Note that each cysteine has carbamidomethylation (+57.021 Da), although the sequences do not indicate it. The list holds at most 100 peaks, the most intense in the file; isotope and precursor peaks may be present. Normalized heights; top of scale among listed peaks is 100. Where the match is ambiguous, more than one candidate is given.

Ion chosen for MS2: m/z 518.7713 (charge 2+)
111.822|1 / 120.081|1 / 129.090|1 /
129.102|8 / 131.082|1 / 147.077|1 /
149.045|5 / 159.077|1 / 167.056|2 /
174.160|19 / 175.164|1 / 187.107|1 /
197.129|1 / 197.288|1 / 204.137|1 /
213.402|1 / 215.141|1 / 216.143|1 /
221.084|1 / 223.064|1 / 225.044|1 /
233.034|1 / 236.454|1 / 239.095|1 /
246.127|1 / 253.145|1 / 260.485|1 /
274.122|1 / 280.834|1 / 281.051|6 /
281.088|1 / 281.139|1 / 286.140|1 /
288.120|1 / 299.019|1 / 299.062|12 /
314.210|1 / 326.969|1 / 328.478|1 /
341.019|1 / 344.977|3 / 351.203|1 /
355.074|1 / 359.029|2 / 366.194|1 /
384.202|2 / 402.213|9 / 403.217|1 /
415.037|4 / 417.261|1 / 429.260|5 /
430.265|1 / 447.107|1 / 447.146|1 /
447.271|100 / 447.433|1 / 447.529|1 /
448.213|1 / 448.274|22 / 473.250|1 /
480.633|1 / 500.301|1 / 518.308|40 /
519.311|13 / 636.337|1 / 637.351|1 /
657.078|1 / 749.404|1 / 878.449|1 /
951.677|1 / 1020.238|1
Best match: SAELGDIFGK
Confidence in the match: uncertain, 50%
Alternative assignments: nothing close
Precursor neutral mass: 1035.528 Da
Fragment matches:
  129.102 y1-18
  131.082 a2
  159.077 b2
  120.081 Imm-F
  636.337 y6
  351.203 y3
  288.120 b3
  749.404 y7
  878.449 y8
  204.137 y2
  187.107 y2-17

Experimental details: The sample under study is from Danio rerio. Zebrafish carrying CRISPR knockout alleles of naa80, the actin N-terminal acetyltransferase, were used to test whether Naa80 acetylates actins in vivo. Skeletal muscle, heart and gut from wild-type, heterozygous and homozygous (two allele) adult fish were analysed by shotgun proteomics to read actin N-terminal acetylation status. Experimental condition: material: gut; genotype: wild type. Digestion enzyme: trypsin. These are HCD spectra acquired on Orbitrap Exploris 480.